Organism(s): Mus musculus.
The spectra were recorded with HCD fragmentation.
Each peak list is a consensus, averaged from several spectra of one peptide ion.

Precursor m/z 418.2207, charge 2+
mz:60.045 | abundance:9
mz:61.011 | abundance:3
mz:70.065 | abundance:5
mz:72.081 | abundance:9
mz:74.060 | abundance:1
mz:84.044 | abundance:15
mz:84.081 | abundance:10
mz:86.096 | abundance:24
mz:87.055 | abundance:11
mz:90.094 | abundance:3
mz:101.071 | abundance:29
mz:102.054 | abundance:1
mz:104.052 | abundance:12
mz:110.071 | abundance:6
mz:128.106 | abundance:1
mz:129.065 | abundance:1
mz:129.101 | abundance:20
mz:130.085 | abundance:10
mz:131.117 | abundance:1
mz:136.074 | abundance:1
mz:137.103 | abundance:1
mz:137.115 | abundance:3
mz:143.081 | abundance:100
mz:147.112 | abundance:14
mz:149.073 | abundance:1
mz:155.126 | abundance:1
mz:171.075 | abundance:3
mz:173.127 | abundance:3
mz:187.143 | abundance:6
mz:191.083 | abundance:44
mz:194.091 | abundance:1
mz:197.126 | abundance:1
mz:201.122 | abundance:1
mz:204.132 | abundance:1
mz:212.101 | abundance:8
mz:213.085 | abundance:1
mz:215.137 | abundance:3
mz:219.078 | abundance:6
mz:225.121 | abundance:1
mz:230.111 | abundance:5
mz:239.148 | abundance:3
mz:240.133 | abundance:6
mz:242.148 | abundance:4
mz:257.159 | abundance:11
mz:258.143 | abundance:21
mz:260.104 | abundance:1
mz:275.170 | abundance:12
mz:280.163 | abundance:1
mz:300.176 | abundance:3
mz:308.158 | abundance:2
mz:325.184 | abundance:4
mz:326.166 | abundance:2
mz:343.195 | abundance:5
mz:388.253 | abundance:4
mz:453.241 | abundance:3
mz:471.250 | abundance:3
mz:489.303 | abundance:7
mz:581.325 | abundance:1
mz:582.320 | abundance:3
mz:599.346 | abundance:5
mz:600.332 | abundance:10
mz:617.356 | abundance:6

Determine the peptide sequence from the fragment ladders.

Precursor m/z = 418.2207, charge = 2+, neutral mass = 834.427 Da.

y fragments, read from the C-terminus, starting with one water and one proton (19.018):
y1 147.112: +128.094 = K
y2 275.170: +128.058 = Q
y3 388.253: +113.083 = L/I
y4 489.303: +101.050 = T
y5 617.356: +128.053 = Q
Whole peptide (MH+) minus the last y ion: 218.08 = a gap that may be A + M(+15.99), or M + S (this step gives no order)

Result: (218.08 Da)QTLQK, incomplete where a mass is shown. L is written for L/I.

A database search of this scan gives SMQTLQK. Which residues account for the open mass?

The gap of 218.08 is SM, calculated 218.073.
Whole peptide: calculated 834.427 Da, measured 834.427.

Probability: 0.99
Annotated peaks: 60.045: a1, 74.060: imm(T), 84.044: imm(Q-NH3), 84.081: imm(K-NH3), 86.096: imm(L/I), 101.071: imm(Q), 104.052: imm(M), 129.101: y1-H2O, 130.085: y1-NH3, 147.112: y1, 191.083: a2, 219.078: b2, 257.159: y2-H2O, 258.143: y2-NH3, 275.170: y2, 300.176: y5-H2O(2+), 325.184: int QTL-H2O, 343.195: int QTL, 388.253: y3, 471.250: int QTLQ, 489.303: y4, 599.346: y5-H2O, 600.332: y5-NH3, 617.356: y5